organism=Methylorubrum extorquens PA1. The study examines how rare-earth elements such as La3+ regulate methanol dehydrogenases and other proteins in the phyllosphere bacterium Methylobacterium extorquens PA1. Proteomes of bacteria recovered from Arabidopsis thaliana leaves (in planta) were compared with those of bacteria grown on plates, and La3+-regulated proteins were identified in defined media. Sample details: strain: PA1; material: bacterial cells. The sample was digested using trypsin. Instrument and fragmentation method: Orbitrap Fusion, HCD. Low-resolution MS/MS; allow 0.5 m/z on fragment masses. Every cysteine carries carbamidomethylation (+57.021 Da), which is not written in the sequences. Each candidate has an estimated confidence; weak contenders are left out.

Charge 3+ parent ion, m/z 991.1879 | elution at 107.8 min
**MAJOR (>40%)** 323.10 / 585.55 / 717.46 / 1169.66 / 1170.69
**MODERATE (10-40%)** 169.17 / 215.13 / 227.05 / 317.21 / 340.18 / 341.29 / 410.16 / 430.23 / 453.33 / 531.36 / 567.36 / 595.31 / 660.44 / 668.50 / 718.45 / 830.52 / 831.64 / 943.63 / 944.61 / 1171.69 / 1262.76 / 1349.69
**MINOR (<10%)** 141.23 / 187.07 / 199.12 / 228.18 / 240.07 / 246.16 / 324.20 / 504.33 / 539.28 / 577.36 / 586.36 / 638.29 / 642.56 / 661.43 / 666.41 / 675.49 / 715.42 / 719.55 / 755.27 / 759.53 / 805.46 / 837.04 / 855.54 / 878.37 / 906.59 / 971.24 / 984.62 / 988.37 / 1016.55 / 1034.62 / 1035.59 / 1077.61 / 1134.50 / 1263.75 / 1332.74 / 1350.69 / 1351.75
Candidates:
- TLGCYPLTGAVESPAATLPEIIGETLAAR (confidence 0.99)
Modified residues: only the fixed ones
Monoisotopic mass: 2970.5372 Da
Intensity explained: 57%
Backbone bonds with an ion: 17 of 28
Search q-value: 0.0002
Organism: Methylorubrum extorquens
Fragment matches: 1169.66 -> y11; 1170.69 -> y11 13C; 717.46 -> y7; 585.55 -> y11++; 718.45 -> y7 13C; 830.52 -> y8; 317.21 -> y3; 531.36 -> y5; 943.63 -> y9; 1349.69 -> b13; 831.64 -> y8 13C; 567.36 -> a5 or b11++; 595.31 -> b5; 660.44 -> y6; 1262.76 -> b12 or b25-H2O++; 430.23 -> y4; 215.13 -> b2; 805.46 -> b7; 246.16 -> y2; 1034.62 -> b10; 577.36 -> b5-H2O; 855.54 -> y17++; 906.59 -> b8; 759.53 -> b15++; 1016.55 -> b10-H2O